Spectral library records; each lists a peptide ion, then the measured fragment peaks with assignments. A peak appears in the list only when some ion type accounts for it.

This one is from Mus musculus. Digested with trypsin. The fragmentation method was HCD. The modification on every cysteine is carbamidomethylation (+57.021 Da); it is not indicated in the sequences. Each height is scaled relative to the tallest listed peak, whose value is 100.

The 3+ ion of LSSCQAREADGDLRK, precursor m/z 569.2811
101.071, 9% <imm Q>
129.102, 74% <y1-H2O>
130.086, 42% <y1-NH3>
133.043, 7% <imm C(cam)>
147.113, 45% <y1>
173.129, 45% <a2>
183.113, 8% <b2-H2O>
201.124, 30% <b2>
416.298, 100% <y3>
588.346, 20% <y5>
629.829, 7% <y11^2+>
753.359, 30% <y13^2+>
774.409, 7% <y7>
787.869, 9% <y14-H2O^2+>
796.876, 48% <y14^2+>
Estimated confidence: near certain

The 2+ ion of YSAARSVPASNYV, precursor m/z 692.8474
136.076, 100% <imm Y>
141.102, 8% <int PA-CO>
169.097, 12% <int PA>
197.129, 6% <int VP>
202.082, 8% <int SN>
223.108, 7% <a2>
233.093, 6% <b2-H2O>
250.118, 9% <int NY-CO>
278.114, 5% <int NY>
281.150, 13% <y2>
370.173, 6% <int PASN>
549.280, 6% <b5>
608.314, 7% <a6>
636.312, 11% <b6>
650.317, 5% <y6>
707.384, 32% <a7>
735.379, 30% <b7>
875.473, 11% <a9>
903.470, 13% <b9>
962.506, 5% <a10>
972.489, 9% <b10-H2O>
990.501, 9% <b10>
1076.549, 15% <a11>
1104.544, 22% <b11>
Estimated confidence: near certain

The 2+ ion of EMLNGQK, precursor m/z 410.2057
101.071, 24% <imm Q>
102.055, 25% <a1>
104.053, 23% <imm M>
129.102, 100% <y1-H2O>
130.086, 46% <y1-NH3>
147.113, 74% <y1>
172.072, 21% <int NG>
186.088, 21% <int GQ>
228.135, 26% <int LN>
233.096, 51% <a2>
243.080, 19% <b2-H2O>
257.161, 17% <y2-H2O>
258.145, 41% <y2-NH3>
275.172, 17% <y2>
285.156, 33% <int LNG>
300.130, 23% <int NGQ>
315.166, 29% <y3-NH3>
332.193, 82% <y3>
429.209, 77% <y4-NH3>
446.236, 93% <y4>
542.293, 37% <y5-NH3>
559.320, 67% <y5>
Estimated confidence: near certain

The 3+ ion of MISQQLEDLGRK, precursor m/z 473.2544
101.071, 25% <imm Q>
102.055, 12% <imm E>
104.053, 42% <imm M>
129.102, 25% <y1-H2O>
130.086, 12% <y1-NH3>
147.113, 14% <y1>
201.123, 12% <int IS>
216.098, 34% <int SQ>
217.137, 100% <a2>
245.132, 9% <b2>
344.157, 15% <int SQQ>
360.235, 16% <y3>
471.256, 9% <y8-NH3^2+>
587.315, 10% <y10^2+>
588.346, 25% <y5>
717.389, 35% <y6>
830.476, 32% <y7>
941.509, 11% <y8-NH3>
958.532, 21% <y8>
Estimated confidence: near certain

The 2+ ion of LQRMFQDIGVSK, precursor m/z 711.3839
101.071, 11% <imm Q>
112.088, 6% <imm R-NH3>
120.081, 22% <imm F>
129.103, 100% <y1-H2O>
130.087, 40% <y1-NH3>
147.113, 50% <y1>
216.135, 23% <y2-H2O>
225.124, 5% <b2-NH3>
226.119, 5% <int GVS-H2O>
234.145, 79% <y2>
242.150, 19% <b2>
244.130, 5% <int GVS>
333.214, 11% <y3>
390.236, 20% <y4>
398.252, 11% <b3>
460.227, 16% <b7^2+>
503.319, 20% <y5>
529.294, 5% <b4>
676.357, 6% <b5>
902.416, 5% <b7-NH3>
919.446, 97% <b7>
1032.524, 5% <b8>
1089.555, 44% <b9>
1160.624, 42% <a10>
1188.618, 5% <b10>
Estimated confidence: near certain